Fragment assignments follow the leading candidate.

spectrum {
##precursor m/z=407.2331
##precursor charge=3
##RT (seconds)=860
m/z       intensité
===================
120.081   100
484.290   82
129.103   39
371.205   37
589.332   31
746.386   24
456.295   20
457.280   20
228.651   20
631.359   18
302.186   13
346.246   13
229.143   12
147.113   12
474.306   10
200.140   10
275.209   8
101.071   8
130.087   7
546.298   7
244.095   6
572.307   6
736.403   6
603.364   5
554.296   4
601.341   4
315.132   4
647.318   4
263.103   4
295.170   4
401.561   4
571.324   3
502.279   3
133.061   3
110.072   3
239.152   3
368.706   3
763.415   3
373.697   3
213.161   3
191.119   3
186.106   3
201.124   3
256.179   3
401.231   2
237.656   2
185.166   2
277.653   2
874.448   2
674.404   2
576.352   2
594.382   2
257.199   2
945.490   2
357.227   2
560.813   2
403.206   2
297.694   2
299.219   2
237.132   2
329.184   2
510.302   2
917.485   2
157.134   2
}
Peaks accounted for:
mz,ion
147.11,y1 +K
275.21,y2 +K
346.25,y3 +A
474.31,y4 +Q
237.66,y4^2+
589.33,y5 +D
295.17,y5^2+
736.40,y6 +F
368.71,y6^2+
560.81,y9^2+ +RDL
256.18,b2 +VR
371.21,b3 +D
186.11,b3^2+
484.29,b4 +L
631.36,b5 +F
746.39,b6 +D
373.70,b6^2+
874.45,b7 +Q
945.49,b8 +A
129.10,y1-18
130.09,y1-17
257.20,y2-18
456.30,y4-18
457.28,y4-17
229.14,y4-17^2+
571.32,y5-18
572.31,y5-17
239.15,b2-17
603.36,a5
917.49,a8
401.23,parent-18^3+
401.56,parent-17^3+
200.14,internal AK
244.10,internal DQ
263.10,internal FD
315.13,internal DQA
101.07,Imm-Q
120.08,Imm-F
Peptide call: VRDLFDQAKK, 99%
Modified residues: none; Cleavages seen: 9 of 9; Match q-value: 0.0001

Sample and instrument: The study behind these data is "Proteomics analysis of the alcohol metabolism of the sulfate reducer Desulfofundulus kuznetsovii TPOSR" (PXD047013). The sample derives from Desulfofundulus sp. TPOSR. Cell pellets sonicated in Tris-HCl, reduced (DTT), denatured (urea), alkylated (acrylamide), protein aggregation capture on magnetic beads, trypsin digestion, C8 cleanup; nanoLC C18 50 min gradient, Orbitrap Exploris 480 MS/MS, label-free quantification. Conditions of this sample: strain: TPOSR (DSM 110707); genome: GCF_011393055.1; material: cells; treatment: lactate (20 mM) as electron donor; time: mid-exponential phase. The digestion used trypsin. Which instrument and fragmentation? Orbitrap Exploris 480 and HCD.